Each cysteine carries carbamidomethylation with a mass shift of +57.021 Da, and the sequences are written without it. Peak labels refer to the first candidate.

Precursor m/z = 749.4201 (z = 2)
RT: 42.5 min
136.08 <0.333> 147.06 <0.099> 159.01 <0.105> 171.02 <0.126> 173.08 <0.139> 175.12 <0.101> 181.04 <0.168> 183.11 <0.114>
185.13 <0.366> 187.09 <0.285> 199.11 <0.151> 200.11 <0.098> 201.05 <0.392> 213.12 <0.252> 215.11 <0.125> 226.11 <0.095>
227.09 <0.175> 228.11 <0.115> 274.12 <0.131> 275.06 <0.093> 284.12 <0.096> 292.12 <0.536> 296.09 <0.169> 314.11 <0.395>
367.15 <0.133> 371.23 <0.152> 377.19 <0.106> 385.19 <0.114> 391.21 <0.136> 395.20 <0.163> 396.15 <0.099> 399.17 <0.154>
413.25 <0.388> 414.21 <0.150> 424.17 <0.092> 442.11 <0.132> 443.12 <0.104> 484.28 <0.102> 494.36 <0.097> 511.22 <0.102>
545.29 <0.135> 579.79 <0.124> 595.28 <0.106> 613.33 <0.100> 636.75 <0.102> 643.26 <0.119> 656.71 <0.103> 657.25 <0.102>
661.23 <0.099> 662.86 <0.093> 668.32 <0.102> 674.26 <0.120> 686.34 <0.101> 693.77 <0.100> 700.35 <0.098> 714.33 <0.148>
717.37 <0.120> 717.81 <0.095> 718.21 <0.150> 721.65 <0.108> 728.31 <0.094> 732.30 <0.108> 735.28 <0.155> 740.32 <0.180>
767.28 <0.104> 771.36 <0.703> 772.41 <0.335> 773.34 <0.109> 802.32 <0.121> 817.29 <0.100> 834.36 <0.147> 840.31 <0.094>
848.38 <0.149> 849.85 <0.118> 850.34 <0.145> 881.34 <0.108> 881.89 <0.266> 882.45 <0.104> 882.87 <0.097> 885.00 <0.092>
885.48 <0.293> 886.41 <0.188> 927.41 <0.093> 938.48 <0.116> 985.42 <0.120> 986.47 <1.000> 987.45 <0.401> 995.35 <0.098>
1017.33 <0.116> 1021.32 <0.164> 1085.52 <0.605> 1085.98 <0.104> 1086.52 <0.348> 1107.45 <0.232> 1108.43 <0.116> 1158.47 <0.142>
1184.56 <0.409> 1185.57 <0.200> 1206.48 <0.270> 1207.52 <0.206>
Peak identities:
y1: 175.12
y2: 274.12
y5: 545.29
y6: 674.26
y7: 771.36
y8: 885.48
y9: 986.47
y10: 1085.52
y11: 1184.56
b2: 201.05
b3: 314.11
b4: 413.25
b6: 613.33
b2-H2O: 183.11
b3-H2O: 296.09
b4-H2O: 395.20
b6-H2O: 595.28
a2: 173.08
a4: 385.19
a5: 484.28
precursor-H2O++: 740.32
y7 isotope: 772.41
y8 isotope: 886.41
y9 isotope: 987.45
y11 isotope: 1185.57
Leading candidate: EAIVVTNPELSAVR, confident, 99%
PTMs: none; Molecular formula: C65H112N18O22; Monoisotopic mass: 1496.8199 Da; Residues the ladder does not order: E1-A2, L10-A12

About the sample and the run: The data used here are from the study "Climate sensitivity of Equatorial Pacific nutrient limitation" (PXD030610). Surface-seawater microbial communities were sampled at five major sites along a tropical Pacific transect running from iron-limited to nitrogen-limited waters, alongside nutrient-addition bioassays and fluorescence measurements. The metaproteomes, focused on Prochlorococcus nutrient-stress and photosystem proteins, were compared across the iron-to-nitrogen limitation transition. Recorded for this sample: organism: marine plankton community; material: filtered near-surface seawater particles. Proteolysis was carried out with trypsin. The instrument in this experiment was Orbitrap Fusion. Fragments were measured at unit resolution, so match them within 0.5 m/z.